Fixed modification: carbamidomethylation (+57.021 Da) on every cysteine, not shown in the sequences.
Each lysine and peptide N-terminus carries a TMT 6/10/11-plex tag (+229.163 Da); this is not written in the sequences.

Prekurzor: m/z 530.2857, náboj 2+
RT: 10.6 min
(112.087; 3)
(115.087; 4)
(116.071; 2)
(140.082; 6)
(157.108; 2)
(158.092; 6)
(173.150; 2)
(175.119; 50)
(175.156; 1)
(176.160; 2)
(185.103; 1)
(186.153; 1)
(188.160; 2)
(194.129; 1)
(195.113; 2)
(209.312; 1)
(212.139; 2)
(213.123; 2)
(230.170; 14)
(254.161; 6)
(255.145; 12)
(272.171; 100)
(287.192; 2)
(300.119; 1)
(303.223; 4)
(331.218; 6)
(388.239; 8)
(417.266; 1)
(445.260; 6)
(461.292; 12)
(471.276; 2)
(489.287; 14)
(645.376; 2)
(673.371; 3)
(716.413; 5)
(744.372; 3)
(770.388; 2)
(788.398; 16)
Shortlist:
- TGTPSDPR, probability 0.99
Modified residues: only the fixed ones; Molecular formula: C41[13C]4H75N12[15N]O16; Theoretical neutral mass: 1058.5559 Da; Precursor error: +0.9 ppm; Matched intensity: 85%; Neutral mass: 1058.557 Da
Marked peaks: 175.12: y1; 272.17: y2; 331.22: b1; 388.24: b2; 489.29: b3; 673.37: b5; 788.40: b6; 157.11: y1-H2O; 158.09: y1-NH3; 254.16: y2-H2O; 255.15: y2-NH3; 471.28: b3-H2O; 770.39: b6-H2O; 303.22: a1; 461.29: a3; 645.38: a5; 300.12: int(PSD); 112.09: Imm-R-NH3; 230.17: whole tag

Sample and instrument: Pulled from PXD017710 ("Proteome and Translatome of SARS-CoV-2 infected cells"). The origin of the sample is Homo sapiens. Sample conditions: run type: fraction series; material: cells; fraction: 2. Peptides were produced with trypsin as the protease. Spectra were acquired by HCD fragmentation; the instrument was Q Exactive HF.